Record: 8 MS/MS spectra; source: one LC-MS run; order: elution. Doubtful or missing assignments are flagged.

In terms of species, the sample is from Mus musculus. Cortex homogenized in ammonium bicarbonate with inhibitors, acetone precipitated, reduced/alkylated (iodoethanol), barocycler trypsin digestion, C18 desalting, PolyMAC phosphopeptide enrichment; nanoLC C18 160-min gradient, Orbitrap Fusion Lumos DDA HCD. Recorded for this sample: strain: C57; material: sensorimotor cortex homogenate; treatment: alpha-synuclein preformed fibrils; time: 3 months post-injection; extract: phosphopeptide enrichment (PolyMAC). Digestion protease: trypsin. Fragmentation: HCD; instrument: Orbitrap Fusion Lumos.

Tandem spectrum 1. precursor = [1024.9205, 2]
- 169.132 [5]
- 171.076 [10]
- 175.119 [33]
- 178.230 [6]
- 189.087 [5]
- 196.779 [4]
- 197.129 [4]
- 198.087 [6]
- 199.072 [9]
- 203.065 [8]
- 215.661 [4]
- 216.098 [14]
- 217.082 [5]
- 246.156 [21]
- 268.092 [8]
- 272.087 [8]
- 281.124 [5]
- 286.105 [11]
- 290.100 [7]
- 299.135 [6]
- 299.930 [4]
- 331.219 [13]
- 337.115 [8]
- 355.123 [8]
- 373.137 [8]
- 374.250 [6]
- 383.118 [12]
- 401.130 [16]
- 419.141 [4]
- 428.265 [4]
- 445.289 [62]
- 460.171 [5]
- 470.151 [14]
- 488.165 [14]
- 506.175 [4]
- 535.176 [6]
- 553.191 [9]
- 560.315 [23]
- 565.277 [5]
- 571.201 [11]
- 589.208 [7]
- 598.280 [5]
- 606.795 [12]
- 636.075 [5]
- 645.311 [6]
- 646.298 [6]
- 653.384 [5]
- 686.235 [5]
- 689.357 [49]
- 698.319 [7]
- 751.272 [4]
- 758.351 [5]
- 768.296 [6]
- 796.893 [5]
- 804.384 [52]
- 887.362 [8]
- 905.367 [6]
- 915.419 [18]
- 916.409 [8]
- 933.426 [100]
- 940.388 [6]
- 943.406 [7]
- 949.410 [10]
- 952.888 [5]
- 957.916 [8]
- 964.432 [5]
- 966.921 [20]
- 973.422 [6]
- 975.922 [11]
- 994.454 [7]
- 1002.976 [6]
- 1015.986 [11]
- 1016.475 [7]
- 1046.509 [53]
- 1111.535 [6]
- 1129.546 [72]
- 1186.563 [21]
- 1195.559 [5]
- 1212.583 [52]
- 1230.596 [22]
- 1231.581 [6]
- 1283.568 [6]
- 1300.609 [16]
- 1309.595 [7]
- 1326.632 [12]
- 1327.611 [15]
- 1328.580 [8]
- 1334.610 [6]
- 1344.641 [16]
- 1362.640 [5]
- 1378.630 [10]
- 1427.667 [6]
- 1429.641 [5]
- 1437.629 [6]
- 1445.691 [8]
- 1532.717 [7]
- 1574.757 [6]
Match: ESSDSTNTT[Phospho]IEDEDAKAR
Conf.: fairly confident, 95%
Also possible: nothing close
Matched peaks: 175.119 -> y1, 189.087 -> a2, 198.087 -> int TN-H2O, 199.072 -> b2-H2O, 203.065 -> int SD, 216.098 -> int TN, 217.082 -> b2, 246.156 -> y2, 272.087 -> int SSD-H2O, 286.105 -> b3-H2O, 290.100 -> int SSD, 374.250 -> y3, 401.130 -> b4-H2O, 419.141 -> b4, 428.265 -> y4-NH3, 445.289 -> y4, 488.165 -> b5-H2O, 506.175 -> b5, 560.315 -> y5, 565.277 -> y10-H3PO4++, 589.208 -> b6-H2O, 689.357 -> y6, 804.384 -> y7, 915.419 -> y8-H2O, 933.426 -> y8, 975.922 -> prec-H3PO4++, 1046.509 -> y9, 1129.546 -> y10-H3PO4, 1230.596 -> y11-H3PO4, 1328.580 -> y11, 1344.641 -> y12-H3PO4, 1445.691 -> y13-H3PO4, 1532.717 -> y14-H3PO4

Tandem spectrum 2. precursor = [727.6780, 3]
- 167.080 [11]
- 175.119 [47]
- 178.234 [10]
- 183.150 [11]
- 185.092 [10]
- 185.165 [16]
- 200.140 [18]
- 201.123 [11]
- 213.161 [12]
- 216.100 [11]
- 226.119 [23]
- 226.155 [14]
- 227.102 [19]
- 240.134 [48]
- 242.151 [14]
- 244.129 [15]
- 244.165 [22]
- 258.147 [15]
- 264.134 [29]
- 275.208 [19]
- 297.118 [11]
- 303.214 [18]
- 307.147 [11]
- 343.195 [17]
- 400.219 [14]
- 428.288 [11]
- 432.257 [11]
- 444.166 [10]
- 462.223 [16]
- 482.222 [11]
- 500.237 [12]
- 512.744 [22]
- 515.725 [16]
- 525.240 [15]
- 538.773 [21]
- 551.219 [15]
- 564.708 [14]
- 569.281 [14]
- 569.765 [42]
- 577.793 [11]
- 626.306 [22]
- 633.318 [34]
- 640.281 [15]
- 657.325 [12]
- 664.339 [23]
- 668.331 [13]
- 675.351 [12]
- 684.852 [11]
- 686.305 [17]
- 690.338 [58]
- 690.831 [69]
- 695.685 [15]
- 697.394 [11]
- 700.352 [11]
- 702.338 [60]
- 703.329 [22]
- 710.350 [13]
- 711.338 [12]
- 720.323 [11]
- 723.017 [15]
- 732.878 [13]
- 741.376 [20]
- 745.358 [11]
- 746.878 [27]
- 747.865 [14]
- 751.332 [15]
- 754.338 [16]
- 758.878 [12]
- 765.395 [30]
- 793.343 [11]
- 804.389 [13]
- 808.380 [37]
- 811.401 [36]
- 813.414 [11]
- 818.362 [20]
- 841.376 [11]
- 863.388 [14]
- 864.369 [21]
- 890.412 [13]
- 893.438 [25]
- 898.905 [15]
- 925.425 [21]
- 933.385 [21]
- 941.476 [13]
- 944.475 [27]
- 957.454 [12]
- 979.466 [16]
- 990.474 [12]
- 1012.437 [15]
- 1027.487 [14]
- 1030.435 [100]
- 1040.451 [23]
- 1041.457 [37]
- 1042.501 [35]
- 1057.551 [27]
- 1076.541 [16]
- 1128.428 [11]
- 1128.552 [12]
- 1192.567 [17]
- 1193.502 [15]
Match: KDVILQDDDVDC[Carbamidomethyl]TMTEKR
Conf.: confident, 99%
Also possible: nothing close
Matched peaks: 175.119 -> y1, 226.119 -> b2-H2O, 227.102 -> b2-NH3, 244.129 -> b2, 258.147 -> y4-H2O++, 303.214 -> y2, 343.195 -> b3, 432.257 -> y3, 512.744 -> b9-H2O++, 664.339 -> y5, 765.395 -> y6, 863.388 -> y14++, 925.425 -> y7, 1040.451 -> y8, 1042.501 -> b9

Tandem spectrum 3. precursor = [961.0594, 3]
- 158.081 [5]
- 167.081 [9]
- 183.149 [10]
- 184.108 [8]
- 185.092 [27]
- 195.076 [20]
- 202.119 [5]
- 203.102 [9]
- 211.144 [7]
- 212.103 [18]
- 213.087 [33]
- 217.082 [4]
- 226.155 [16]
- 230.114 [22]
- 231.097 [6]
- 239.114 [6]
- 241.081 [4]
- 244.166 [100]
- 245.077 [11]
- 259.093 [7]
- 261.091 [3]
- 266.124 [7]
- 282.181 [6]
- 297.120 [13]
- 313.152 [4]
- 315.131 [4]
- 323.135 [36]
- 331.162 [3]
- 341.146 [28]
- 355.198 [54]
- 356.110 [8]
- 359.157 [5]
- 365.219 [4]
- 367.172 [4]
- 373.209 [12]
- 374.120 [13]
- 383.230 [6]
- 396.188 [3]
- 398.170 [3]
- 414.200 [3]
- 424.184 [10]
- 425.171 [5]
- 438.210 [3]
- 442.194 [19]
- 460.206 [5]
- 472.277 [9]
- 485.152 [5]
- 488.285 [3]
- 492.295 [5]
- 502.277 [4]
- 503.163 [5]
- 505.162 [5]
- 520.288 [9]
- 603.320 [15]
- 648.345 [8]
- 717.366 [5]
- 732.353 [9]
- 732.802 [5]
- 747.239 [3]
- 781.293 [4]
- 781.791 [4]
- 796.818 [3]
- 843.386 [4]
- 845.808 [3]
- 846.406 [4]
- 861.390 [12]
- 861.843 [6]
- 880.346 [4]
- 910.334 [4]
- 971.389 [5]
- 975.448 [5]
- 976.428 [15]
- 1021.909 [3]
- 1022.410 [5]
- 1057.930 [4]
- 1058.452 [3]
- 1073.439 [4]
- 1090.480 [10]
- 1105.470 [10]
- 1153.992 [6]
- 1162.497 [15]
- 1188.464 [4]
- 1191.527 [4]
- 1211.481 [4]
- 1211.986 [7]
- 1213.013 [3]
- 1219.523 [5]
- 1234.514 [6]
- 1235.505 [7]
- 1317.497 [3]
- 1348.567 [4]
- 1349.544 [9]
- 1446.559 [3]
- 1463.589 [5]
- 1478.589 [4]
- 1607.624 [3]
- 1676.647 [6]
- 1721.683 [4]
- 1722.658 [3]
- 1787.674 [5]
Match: ETQTPLATHQS[Phospho]EEDEEDEEMVEPK
Conf.: fairly confident, 95%
Also possible: nothing close
Matched peaks: 183.149 -> int PL-CO, 202.119 -> int TQ-CO, 203.102 -> a2, 211.144 -> int PL, 212.103 -> int TQ-H2O, 213.087 -> b2-H2O, 217.082 -> int ED-CO, 226.155 -> y2-H2O, 230.114 -> int TQ, 231.097 -> b2, 239.114 -> int TH, 241.081 -> int EE-H2O, 244.166 -> y2, 245.077 -> int ED, 259.093 -> int EE, 261.091 -> int EM, 266.124 -> int HQ, 282.181 -> int PLA, 331.162 -> a3, 341.146 -> b3-H2O, 355.198 -> y3-H2O, 356.110 -> int EED-H2O, 359.157 -> b3, 367.172 -> int THQ, 373.209 -> y3, 374.120 -> int EED, 383.230 -> int TPLA, 438.210 -> int ATHQ, 442.194 -> b4-H2O, 460.206 -> b4, 472.277 -> y4, 503.163 -> int EEDE, 505.162 -> int DEEM, 520.288 -> int PLATH, 603.320 -> y5, 648.345 -> int PLATHQ, 732.353 -> y6, 843.386 -> y7-H2O, 880.346 -> b15-NH3++, 971.389 -> y16-H3PO4++, 976.428 -> y8, 1021.909 -> y17-H3PO4++, 1022.410 -> y17-H3PO4++ iso1, 1105.470 -> y9, 1162.497 -> y20-H3PO4++, 1211.481 -> y20++, 1211.986 -> y20++ iso1, 1213.013 -> y21-H3PO4++, 1234.514 -> y10, 1349.544 -> y11, 1478.589 -> y12, 1607.624 -> y13, 1676.647 -> y14-H3PO4

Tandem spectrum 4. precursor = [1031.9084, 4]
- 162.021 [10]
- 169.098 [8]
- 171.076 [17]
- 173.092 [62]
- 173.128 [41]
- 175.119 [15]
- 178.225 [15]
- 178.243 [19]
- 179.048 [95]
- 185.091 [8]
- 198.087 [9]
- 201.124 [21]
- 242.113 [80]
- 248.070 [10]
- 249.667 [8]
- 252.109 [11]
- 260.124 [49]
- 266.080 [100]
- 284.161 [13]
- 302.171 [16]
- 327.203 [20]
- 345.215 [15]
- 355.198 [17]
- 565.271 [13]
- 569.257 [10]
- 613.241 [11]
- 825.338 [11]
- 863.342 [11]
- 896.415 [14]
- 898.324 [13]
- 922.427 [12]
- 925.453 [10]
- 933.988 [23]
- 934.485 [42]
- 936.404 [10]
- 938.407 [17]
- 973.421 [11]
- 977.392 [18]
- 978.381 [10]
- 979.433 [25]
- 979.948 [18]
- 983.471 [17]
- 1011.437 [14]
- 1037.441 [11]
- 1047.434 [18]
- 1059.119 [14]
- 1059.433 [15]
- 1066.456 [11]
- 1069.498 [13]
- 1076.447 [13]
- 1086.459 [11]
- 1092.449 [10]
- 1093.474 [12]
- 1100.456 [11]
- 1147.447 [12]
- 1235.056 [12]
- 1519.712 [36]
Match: unidentified

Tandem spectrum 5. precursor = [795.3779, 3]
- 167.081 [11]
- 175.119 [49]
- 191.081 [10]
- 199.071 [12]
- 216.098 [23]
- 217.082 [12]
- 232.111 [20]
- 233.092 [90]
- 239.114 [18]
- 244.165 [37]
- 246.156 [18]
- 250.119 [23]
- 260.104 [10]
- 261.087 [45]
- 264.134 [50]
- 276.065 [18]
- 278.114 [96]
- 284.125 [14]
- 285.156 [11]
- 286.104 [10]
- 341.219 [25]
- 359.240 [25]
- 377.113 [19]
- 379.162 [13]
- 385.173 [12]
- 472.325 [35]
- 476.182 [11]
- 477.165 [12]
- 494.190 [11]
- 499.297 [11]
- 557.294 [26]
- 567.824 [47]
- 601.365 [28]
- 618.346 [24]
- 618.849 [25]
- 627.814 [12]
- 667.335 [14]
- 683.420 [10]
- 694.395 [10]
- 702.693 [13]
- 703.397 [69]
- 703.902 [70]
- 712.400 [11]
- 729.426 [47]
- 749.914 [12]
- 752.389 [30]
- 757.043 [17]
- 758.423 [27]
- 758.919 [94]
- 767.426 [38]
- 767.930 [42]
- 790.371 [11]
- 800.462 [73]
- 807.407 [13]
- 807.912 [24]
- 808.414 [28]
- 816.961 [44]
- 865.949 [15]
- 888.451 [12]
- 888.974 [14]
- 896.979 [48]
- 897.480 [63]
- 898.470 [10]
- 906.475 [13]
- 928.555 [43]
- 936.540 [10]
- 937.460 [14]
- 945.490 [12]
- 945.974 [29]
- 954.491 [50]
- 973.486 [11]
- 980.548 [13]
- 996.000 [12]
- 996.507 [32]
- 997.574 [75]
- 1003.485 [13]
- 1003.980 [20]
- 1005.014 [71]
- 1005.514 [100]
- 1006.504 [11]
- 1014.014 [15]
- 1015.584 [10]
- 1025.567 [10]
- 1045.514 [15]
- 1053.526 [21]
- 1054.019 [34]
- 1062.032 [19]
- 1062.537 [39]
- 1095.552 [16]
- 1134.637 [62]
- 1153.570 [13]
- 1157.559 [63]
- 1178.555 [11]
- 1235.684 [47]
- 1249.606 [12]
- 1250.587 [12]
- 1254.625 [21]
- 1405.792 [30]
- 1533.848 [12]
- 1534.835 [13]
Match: YNTDC[Carbamidomethyl]VQGLTHS[Phospho]KAQEILAR
Conf.: confident, 99%
Also possible: nothing close
Matched peaks: 175.119 -> y1, 199.071 -> int TD-H2O, 216.098 -> int NT, 217.082 -> int TD, 239.114 -> int TH, 246.156 -> y2, 250.119 -> a2, 260.104 -> b2-H2O, 261.087 -> b2-NH3, 276.065 -> int DC[Carbamidomethyl], 278.114 -> b2, 285.156 -> int VQG, 359.240 -> y3, 377.113 -> int TDC[Carbamidomethyl], 379.162 -> b3, 472.325 -> y4, 476.182 -> b4-H2O, 477.165 -> b4-NH3, 494.190 -> b4, 499.297 -> y9-H3PO4++, 567.824 -> y10-H3PO4++, 601.365 -> y5, 618.346 -> y11-H3PO4++, 618.849 -> y11-H3PO4++ iso1, 667.335 -> y11++, 703.397 -> y13-H3PO4++, 703.902 -> y13-H3PO4++ iso1, 712.400 -> y6-NH3, 729.426 -> y6, 752.389 -> y13++, 767.426 -> y14-H3PO4++, 767.930 -> y14-H3PO4++ iso1, 800.462 -> y7, 807.407 -> y14-H2O++, 807.912 -> y14-NH3++, 808.414 -> y14-NH3++ iso1, 816.961 -> y15-H3PO4++, 865.949 -> y15++, 896.979 -> y16-H3PO4++, 897.480 -> y16-H3PO4++ iso1, 928.555 -> y8, 937.460 -> y16-NH3++, 945.974 -> y16++, 954.491 -> y17-H3PO4++, 997.574 -> y9-H3PO4, 1003.485 -> y17++, 1003.980 -> y17++ iso1, 1005.014 -> y18-H3PO4++, 1005.514 -> y18-H3PO4++ iso1, 1062.032 -> y19-H3PO4++, 1062.537 -> y19-H3PO4++ iso1, 1095.552 -> y9, 1134.637 -> y10-H3PO4, 1235.684 -> y11-H3PO4, 1405.792 -> y13-H3PO4, 1533.848 -> y14-H3PO4

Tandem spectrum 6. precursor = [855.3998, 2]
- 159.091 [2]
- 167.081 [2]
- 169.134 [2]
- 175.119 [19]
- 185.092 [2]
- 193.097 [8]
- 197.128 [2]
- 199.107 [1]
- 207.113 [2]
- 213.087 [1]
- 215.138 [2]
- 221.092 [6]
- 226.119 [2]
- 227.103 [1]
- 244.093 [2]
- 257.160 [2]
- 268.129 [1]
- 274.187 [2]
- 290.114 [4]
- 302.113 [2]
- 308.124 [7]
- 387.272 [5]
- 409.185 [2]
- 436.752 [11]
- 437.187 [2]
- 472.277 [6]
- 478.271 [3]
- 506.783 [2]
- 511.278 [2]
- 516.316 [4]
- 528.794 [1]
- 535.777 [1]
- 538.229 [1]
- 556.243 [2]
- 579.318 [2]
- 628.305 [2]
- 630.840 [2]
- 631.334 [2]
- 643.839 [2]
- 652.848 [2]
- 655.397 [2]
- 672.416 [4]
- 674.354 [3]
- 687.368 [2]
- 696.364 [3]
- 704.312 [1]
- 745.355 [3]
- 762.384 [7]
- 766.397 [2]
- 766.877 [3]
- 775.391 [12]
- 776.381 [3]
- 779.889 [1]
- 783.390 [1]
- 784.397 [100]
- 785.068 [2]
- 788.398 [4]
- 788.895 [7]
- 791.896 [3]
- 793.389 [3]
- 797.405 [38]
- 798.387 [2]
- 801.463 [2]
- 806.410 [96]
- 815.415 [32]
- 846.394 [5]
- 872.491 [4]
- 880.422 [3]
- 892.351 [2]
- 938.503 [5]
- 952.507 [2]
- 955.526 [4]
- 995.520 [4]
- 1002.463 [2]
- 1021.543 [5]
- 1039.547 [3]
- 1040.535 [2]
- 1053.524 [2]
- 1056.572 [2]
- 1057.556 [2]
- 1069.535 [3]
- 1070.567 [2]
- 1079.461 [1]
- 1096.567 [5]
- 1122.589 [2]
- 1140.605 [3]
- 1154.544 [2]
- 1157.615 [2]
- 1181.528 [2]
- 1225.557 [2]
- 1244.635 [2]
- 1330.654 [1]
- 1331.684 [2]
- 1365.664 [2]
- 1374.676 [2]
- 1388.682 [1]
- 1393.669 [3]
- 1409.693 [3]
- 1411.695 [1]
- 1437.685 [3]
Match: GYSFTTT[Phospho]AEREIVR
Conf.: confident, 98%
Also possible: nothing close
Matched peaks: 175.119 -> y1, 193.097 -> a2, 221.092 -> b2, 257.160 -> y2-NH3, 274.187 -> y2, 290.114 -> b3-H2O, 308.124 -> b3, 387.272 -> y3, 436.752 -> y7++, 437.187 -> b4-H2O, 478.271 -> y8-H3PO4++, 516.316 -> y4, 528.794 -> y9-H3PO4++, 538.229 -> b5-H2O, 556.243 -> b5, 579.318 -> y10-H3PO4++, 628.305 -> y10++, 652.848 -> y11-H3PO4++, 655.397 -> y5-NH3, 672.416 -> y5, 696.364 -> y12-H3PO4++, 745.355 -> y12++, 801.463 -> y6, 806.410 -> prec-H3PO4++, 846.394 -> prec-H2O++, 872.491 -> y7, 955.526 -> y8-H3PO4, 1056.572 -> y9-H3PO4, 1154.544 -> y9, 1157.615 -> y10-H3PO4, 1225.557 -> b11-H3PO4, 1437.685 -> b13-H3PO4

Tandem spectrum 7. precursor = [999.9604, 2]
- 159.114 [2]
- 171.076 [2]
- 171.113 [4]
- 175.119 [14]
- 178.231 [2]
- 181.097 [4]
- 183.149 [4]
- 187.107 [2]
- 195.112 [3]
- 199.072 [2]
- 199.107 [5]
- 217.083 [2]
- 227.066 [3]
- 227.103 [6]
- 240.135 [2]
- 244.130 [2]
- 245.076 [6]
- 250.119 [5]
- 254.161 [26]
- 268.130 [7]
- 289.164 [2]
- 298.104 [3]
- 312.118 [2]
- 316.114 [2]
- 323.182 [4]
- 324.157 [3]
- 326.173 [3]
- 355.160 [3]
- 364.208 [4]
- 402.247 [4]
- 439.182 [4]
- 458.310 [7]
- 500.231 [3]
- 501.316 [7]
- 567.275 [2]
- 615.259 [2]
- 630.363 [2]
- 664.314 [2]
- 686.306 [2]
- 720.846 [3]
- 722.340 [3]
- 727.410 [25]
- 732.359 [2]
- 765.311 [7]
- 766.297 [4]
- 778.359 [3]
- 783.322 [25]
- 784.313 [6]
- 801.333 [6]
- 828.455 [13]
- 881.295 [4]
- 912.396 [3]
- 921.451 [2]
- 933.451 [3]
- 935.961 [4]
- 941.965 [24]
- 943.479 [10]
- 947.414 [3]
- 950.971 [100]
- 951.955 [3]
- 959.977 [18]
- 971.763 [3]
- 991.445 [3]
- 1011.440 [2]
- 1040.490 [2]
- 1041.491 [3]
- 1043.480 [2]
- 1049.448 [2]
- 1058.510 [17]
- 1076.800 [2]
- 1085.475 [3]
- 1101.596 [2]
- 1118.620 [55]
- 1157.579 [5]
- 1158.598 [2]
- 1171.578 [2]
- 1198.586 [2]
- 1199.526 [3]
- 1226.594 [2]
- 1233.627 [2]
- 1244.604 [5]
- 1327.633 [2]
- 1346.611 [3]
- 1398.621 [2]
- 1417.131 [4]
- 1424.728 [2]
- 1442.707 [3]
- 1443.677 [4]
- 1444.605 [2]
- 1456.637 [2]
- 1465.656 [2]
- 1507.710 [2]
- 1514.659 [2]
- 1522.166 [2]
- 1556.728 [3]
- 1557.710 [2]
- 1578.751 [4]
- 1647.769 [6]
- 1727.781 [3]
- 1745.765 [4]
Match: RPS[Phospho]ANC[Carbamidomethyl]DPYAVTEAIVR
Conf.: confident, 98%
Also possible: nothing close
Matched peaks: 171.113 -> int AV, 175.119 -> y1, 254.161 -> b2, 323.182 -> b3-H3PO4, 458.310 -> y4, 783.322 -> b7-H3PO4, 881.295 -> b7, 950.971 -> prec-H3PO4++, 991.445 -> prec-NH3++, 1101.596 -> y10-NH3, 1118.620 -> y10, 1233.627 -> y11, 1507.710 -> y13, 1514.659 -> b14-H3PO4, 1578.751 -> y14, 1647.769 -> y15-H3PO4, 1745.765 -> y15

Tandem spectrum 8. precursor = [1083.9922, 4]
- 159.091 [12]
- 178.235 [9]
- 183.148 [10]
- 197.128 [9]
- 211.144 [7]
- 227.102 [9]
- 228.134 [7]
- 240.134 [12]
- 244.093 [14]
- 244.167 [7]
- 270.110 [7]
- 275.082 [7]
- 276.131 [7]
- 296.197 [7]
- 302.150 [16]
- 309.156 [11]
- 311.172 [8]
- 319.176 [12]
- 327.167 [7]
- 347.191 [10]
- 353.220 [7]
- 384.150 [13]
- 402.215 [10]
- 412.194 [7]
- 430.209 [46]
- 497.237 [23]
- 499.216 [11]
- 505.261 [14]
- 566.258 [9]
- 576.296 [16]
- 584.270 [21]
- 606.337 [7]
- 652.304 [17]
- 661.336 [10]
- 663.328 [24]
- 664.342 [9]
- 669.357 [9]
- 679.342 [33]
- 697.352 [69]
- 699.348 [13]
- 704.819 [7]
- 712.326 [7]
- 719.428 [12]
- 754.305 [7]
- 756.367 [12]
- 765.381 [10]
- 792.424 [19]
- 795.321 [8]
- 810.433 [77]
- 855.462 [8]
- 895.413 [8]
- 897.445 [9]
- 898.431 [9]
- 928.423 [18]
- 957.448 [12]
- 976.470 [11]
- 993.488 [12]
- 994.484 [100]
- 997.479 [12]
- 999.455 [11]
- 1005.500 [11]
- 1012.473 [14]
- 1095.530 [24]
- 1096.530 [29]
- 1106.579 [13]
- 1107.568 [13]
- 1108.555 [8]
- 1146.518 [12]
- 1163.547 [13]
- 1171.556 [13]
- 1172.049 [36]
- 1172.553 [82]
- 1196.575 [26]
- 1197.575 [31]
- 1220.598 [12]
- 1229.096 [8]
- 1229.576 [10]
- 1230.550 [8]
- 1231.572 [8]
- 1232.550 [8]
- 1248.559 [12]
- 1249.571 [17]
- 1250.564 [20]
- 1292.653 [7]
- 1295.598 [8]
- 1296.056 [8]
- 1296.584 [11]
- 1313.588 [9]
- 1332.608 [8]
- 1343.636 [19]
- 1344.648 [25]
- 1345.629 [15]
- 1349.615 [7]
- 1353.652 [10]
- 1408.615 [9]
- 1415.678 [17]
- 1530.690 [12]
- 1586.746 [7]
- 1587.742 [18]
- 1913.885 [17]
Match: GLVHQAIC[Carbamidomethyl]NLNIT[Phospho]LPIYAKES[Phospho]ESDQEPEEEIGMTSEK
Conf.: doubtful, 15%
Also possible: GLVHQAIC[Carbamidomethyl]NLNIT[Phospho]LPIYAKESES[Phospho]DQEPEEEIGMTSEK (doubtful, 15%); GLVHQAIC[Carbamidomethyl]NLNIT[Phospho]LPIY[Phospho]AKESESDQEPEEEIGMTSEK (doubtful, 10%); GLVHQAIC[Carbamidomethyl]NLNITLPIYAKES[Phospho]ES[Phospho]DQEPEEEIGMTSEK (doubtful, 10%); other (tentative, 50%)
Matched peaks, assuming the first: 606.337 -> b6, 652.304 -> y6, 719.428 -> b7, 765.381 -> y7, 976.470 -> b9-NH3, 993.488 -> b9, 1106.579 -> b10, 1220.598 -> b11, 1231.572 -> y11-H2O, 1232.550 -> y11-NH3, 1249.571 -> y11, 1250.564 -> y11 iso1, 1296.056 -> y22-H2O++